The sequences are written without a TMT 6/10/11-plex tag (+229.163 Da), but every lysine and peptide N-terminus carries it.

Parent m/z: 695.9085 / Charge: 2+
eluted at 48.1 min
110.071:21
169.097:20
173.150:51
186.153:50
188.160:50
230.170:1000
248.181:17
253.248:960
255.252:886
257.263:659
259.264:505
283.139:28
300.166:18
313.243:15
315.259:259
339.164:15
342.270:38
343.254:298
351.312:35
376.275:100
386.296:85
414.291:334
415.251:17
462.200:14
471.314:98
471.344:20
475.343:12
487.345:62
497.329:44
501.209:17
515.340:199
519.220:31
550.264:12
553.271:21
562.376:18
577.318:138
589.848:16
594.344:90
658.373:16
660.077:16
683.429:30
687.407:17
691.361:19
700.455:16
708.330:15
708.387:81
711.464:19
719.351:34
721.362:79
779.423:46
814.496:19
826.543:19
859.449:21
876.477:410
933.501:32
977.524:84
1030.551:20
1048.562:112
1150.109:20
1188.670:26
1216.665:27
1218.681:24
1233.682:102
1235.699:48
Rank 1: IATPANW(diox)K
Assignment confidence: 0.90
Not ruled out: none in contention
PTMs: dioxidation on W7; Elemental formula: C58[13C]8H105N13[15N]2O17; Monoisotopic mass: 1389.8022 Da; Error: +0.2 ppm; Share of listed intensity explained: 46%; Cleavages seen: 7 of 7; Protein: thioredoxin-dependent peroxiredoxin (KIW84_072235, A0A9D4ZWX1); Protein's organism: Pisum sativum; Residues whose order the peaks leave open: none
Assignments: 230.170 whole tag, 283.139 PAN internal, 315.259 a1, 343.254 b1, 376.275 y1, 386.296 a2, 414.291 b2, 487.345 a3, 497.329 b3-H2O, 501.209 PANW(diox) internal, 515.340 b3, 577.318 y2-NH3, 594.344 y2, 683.429 b5, 691.361 y3-NH3, 708.387 y3, 779.423 y4, 859.449 y5-NH3, 876.477 y5, 977.524 y6, 1030.551 y7-H2O, 1048.562 y7

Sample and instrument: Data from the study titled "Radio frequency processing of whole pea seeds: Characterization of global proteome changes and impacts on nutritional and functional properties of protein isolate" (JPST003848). The sample analysed here came from Lathyrus oleraceus subsp. oleraceus. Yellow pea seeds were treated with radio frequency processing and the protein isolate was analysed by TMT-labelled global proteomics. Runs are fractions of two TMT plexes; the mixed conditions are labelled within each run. Sample conditions: material: seed protein isolate. The digesting enzyme was trypsin. Data were collected on Q Exactive.